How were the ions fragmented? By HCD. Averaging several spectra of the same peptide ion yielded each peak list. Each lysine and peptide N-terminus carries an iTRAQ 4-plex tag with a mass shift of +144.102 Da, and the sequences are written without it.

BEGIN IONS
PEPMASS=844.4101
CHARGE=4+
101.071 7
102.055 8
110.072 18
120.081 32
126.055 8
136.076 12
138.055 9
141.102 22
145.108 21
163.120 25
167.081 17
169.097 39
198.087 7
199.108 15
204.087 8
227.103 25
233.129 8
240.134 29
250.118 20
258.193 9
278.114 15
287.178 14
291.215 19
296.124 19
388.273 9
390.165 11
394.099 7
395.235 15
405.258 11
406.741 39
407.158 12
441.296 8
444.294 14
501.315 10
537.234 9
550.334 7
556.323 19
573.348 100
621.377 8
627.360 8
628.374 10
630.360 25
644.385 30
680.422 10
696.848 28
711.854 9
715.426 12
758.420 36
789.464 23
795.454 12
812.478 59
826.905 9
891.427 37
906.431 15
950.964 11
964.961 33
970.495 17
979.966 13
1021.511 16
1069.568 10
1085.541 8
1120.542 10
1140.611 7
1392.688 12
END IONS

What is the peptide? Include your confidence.
LSVGEQPDVAHDPYEFLQS(ph)PEPAAPAKN
Reliability: 99%
Other contenders: none found

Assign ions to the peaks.
Q immonium = 101.071 | E immonium = 102.055 | H immonium = 110.072 | F immonium = 120.081 | Y immonium = 136.076 | internal-PA-CO = 141.102 | tag ion = 145.108 | internal-PA = 169.097 | internal-PE-CO = 199.108 | internal-PE = 227.103 | internal-PAA = 240.134 | b1 = 258.193 | y4^2 = 287.178 | internal-PYE = 390.165 | internal-S(ph)PE = 394.099 | y2 = 405.258 | y7^2 = 406.741 | internal-PAK = 441.296 | b3 = 444.294 | b4 = 501.315 | internal-PYEF = 537.234 | y4-NH3 = 556.323 | y4 = 573.348 | y5-NH3 = 627.360 | b5 = 630.360 | y5 = 644.385 | internal-PAAPAK = 680.422 | b12^2 = 696.848 | y6 = 715.426 | b6 = 758.420 | y7-NH3 = 795.454 | y7 = 812.478 | b14^2 = 826.905 | b15^2 = 891.427 | b16^2 = 964.961 | b8 = 970.495 | b17^2 = 1021.511 | b9 = 1069.568 | b18^2 = 1085.541 | b10 = 1140.611 | b12 = 1392.688

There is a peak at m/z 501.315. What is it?
mz=501.315; ion=b4; description=the first 4 residues (LSVG), charge 1+

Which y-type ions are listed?
y2, y4, y5, y6 and y7.

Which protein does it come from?
Bromodomain-containing protein 9 (Brd9, Q3UQU0), residues 569 to 596.